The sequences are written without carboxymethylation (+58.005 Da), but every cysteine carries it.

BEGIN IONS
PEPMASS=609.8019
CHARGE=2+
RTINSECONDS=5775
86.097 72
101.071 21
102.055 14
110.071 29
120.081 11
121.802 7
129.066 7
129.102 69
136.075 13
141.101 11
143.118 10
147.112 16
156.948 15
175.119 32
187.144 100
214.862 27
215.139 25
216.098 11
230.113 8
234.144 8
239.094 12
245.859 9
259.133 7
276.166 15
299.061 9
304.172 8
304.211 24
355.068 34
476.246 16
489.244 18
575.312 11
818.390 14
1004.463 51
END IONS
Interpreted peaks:
86.097 → imm L/I
101.071 → imm Q
102.055 → imm E
175.119 → y1
187.144 → a2
215.139 → b2
276.166 → y2
476.246 → y4
575.312 → y5
1004.463 → y9
Best hit: TLGEDQVAETR (0.99)
Modifications: none | Formula: C49H83N15O21 | Calculated monoisotopic mass: 1217.5888 Da | Precursor error: +0.4 ppm | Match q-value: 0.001 | Protein: C2 domain-containing protein 2 isoform 1 (C2CD2, U3F5U4) | Order not fixed by the main ion series: T1-L2, G3-Q6, A8-E9

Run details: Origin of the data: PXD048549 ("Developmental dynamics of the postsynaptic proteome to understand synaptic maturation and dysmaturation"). Species listed for the study: Callithrix jacchus and Mus musculus. Recorded for this sample: health: normal; time: adult; extract: postsynaptic density fraction. Proteins were subjected to digestion with trypsin. The mass spectrometer used was Q Exactive HF-X, with HCD as the fragmentation method.